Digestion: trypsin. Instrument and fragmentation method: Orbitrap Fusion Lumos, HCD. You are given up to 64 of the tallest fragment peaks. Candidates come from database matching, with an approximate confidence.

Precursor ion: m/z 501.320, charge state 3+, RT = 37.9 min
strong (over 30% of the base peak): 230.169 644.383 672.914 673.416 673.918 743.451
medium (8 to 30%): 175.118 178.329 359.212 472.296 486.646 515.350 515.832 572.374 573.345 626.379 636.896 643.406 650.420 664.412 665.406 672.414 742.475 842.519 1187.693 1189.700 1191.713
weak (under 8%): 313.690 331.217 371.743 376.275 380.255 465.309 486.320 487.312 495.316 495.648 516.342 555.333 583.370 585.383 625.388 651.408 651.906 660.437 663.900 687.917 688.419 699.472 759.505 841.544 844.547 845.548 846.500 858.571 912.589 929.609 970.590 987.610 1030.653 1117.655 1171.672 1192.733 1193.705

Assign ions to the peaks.
y1 at 175.118; y3 at 660.437; y4 at 759.505; y4(2+) at 380.255; y5 at 858.571; y6 at 929.609; y6(2+) at 465.309; y7 at 1030.653; y7(2+) at 515.832; y8(2+) at 572.374; b1 at 359.212; b2 at 472.296; b3 at 573.345; b4 at 644.383; b5 at 743.451; b6 at 842.519; y2-NH3 at 515.350; y3-NH3 at 643.406; y4-NH3 at 742.475; y4-NH3(2+) at 371.743; y5-NH3 at 841.544; y6-NH3 at 912.589; b3-H2O at 555.333; b4-H2O at 626.379; a1 at 331.217; precursor-H2O(3+) at 495.316; precursor-NH3(3+) at 495.648; int QK[TMT6plex] at 486.320; cleaved tag at 230.169

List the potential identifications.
{"[TMT6plex]-ELTAVVQK[TMT6plex]R": "99%"}

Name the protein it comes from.
Small ribosomal subunit protein uS3 (RPS3, P23396), residues 68 to 76.